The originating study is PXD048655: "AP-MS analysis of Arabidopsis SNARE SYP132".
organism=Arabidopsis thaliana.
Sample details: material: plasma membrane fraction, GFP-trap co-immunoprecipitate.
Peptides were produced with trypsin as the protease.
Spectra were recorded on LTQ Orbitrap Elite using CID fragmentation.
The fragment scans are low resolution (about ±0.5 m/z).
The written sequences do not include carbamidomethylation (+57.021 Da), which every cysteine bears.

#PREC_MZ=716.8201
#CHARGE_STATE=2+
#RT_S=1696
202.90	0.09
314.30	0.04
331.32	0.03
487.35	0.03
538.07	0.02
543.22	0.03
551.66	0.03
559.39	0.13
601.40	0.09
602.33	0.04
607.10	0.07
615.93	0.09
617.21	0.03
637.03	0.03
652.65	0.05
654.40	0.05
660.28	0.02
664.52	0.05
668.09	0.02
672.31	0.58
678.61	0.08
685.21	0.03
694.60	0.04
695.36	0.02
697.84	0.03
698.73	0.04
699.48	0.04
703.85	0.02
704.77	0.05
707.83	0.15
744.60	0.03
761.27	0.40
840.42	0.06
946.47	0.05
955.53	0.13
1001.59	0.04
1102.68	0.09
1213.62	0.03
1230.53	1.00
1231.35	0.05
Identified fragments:
y2+	202.90
y3-NH3+	314.30
b5+	487.35
y11++	538.07
b7+	601.40
b13++	615.93
b8-H2O+	654.40
b8+	672.31
p-H2O++	707.83
y7+	761.27
b10+	840.42
y10+	946.47
b11+	955.53
b12+	1102.68
b13-NH3+	1213.62
b13+	1230.53
b13+ M+1	1231.35
Likeliest peptide: GGDEKGGAPADFQPS - 99%
Modifications: none
Molecular formula: C60H89N17O24
Precursor mass error: -0.7 ppm
Share of listed intensity explained: 75%
Bonds covered: 8 of 14
Specificity: one end was not made by the enzyme
Residues whose order the peaks leave open: G1-E4, P9-A10, P14-S15